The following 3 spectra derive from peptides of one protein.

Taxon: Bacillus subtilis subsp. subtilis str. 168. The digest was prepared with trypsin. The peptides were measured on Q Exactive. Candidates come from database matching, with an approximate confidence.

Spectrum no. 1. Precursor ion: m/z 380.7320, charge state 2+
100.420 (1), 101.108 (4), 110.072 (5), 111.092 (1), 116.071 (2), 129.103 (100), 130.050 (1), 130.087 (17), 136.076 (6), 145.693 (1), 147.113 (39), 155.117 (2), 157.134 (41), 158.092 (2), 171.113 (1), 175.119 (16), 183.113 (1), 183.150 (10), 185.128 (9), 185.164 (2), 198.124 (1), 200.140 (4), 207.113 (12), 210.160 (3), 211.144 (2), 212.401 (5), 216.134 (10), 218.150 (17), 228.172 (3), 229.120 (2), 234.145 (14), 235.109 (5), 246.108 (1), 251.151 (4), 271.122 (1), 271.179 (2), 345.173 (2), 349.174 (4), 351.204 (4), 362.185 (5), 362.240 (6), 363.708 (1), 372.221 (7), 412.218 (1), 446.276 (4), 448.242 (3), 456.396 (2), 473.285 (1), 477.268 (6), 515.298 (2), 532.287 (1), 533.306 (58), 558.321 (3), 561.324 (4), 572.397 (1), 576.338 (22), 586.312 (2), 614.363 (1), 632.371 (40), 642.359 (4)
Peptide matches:
  KAIVDSK - 0.98
Fragment assignments: 101.108 a(1) | 129.103 y(1)-18 | 130.087 y(1)-17 | 147.113 y(1) | 183.113 b(2)-17 | 200.140 b(2) | 216.134 y(2)-18 | 234.145 y(2) | 349.174 y(3) | 372.221 prec-17^2+ | 448.242 y(4) | 561.324 y(5)

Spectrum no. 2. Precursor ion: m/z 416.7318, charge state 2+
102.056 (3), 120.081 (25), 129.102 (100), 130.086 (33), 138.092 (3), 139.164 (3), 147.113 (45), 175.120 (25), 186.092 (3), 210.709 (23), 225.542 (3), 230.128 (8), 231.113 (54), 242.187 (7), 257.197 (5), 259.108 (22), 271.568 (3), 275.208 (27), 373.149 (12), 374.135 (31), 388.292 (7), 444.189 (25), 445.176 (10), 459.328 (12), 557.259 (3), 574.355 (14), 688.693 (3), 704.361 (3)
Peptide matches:
  (-17.03)-QFDAIKK - 0.99
Fragment assignments: 120.081 imm F | 129.102 y(1)-18 | 130.086 y(1)-17 | 147.113 y(1) | 231.113 a(2) | 242.187 int IK | 257.197 y(2)-18 | 259.108 b(2) | 275.208 y(2) | 374.135 b(3) | 388.292 y(3) | 445.176 b(4) | 459.328 y(4) | 574.355 y(5)

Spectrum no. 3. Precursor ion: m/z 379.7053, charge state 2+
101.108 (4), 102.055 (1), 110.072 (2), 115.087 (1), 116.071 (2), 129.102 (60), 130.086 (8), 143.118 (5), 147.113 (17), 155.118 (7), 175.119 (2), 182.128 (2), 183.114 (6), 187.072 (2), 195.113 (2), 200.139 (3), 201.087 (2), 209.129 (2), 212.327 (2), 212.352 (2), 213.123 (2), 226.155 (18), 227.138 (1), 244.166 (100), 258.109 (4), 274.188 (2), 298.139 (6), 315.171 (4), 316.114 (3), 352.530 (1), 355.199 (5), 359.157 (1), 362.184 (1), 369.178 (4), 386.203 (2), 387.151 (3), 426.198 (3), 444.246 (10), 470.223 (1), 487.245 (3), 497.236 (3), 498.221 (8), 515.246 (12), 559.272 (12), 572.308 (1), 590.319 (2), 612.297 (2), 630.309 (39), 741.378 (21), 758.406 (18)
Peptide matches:
  KADAEPK - 0.99
Fragment assignments: 101.108 a(1) | 102.055 imm E | 129.102 y(1)-18 | 130.086 y(1)-17 | 147.113 y(1) | 182.128 b(2)-18 | 183.114 b(2)-17 | 187.072 int AD | 200.139 b(2) | 201.087 int AE | 226.155 y(2)-18 | 227.138 y(2)-17 | 244.166 y(2) | 258.109 int ADA | 298.139 b(3)-17 | 316.114 int DAE | 355.199 y(3)-18 | 369.178 b(4)-17 | 386.203 b(4) | 387.151 int ADAE | 444.246 y(4) | 497.236 b(5)-18 | 498.221 b(5)-17 | 515.246 b(5) | 559.272 y(5) | 612.297 b(6) | 630.309 y(6) | 758.406 prec

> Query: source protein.
Pyruvate dehydrogenase E1 component subunit alpha (pdhA, P21881).

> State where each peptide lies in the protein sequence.
KAIVDSK (7-13), QFDAIKK (15-21), KADAEPK (334-340).

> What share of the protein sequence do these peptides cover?
21/371 residues (6%).